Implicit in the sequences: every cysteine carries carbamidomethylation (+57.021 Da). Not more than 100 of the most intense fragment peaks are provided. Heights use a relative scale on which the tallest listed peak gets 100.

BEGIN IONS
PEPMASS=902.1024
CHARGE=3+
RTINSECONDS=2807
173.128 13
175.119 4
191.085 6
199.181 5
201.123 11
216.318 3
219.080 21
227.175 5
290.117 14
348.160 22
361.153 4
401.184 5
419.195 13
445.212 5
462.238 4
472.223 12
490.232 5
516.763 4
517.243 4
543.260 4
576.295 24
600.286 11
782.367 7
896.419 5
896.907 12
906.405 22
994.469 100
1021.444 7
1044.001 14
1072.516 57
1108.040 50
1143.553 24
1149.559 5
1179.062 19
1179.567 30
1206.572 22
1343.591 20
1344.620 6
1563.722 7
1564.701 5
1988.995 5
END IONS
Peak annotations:
175.119,y1 +R
576.295,y4 +QCL
906.405,y7 +QSD
1021.444,y8 +D
1206.572,y10 +GK
1343.591,y11 +H
1563.722,y13 +GY
782.367,y13(2+)
896.419,y15(2+) +VE
994.469,y17(2+) +PV
1044.001,y18(2+) +V
1072.516,y19(2+) +G
1108.040,y20(2+) +A
1143.553,y21(2+) +A
1179.062,y22(2+) +A
201.123,b2 +SI
348.160,b3 +M(ox)
419.195,b4 +A
490.232,b5 +A
401.184,b4-H2O
472.223,b5-H2O
543.260,b6-H2O
600.286,b7-H2O
173.128,a2
462.238,a5
191.085,internal-M(ox)A-CO
219.080,internal-M(ox)A
290.117,internal-M(ox)AA
361.153,internal-M(ox)AAA
1179.567,y22(2+) 13C
Suggested sequence: SIM(ox)AAAGVPVVEGYHGKDQSDQCLR (99%)
Formula: C113H182N34O39S2; Precursor mass error: +4.0 ppm; Explained intensity: 91%; Protein match: Methylcrotonoyl-CoA carboxylase subunit alpha, mitochondrial (Mccc1, Q99MR8); Taxon: Mus musculus; Neutral mass: 2703.285 Da

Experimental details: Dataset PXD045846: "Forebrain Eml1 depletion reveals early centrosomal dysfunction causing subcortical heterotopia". Material from Mus musculus was analysed. Neuro2A cells transfected with BioID constructs, biotin (0.05 mM) overnight, lysis, streptavidin bead enrichment, on-bead reduction, alkylation and trypsin digestion, C18 StageTip cleanup, LC-MS/MS on Q Exactive. Sample conditions: strain: Neuro2A; material: cells; genotype: BioID-EML1 wild type; treatment: biotin; dose: 0.05 mM; extract: streptavidin pull-down of biotinylated proteins. Digested with trypsin. MS instrument: Q Exactive | fragmentation: HCD.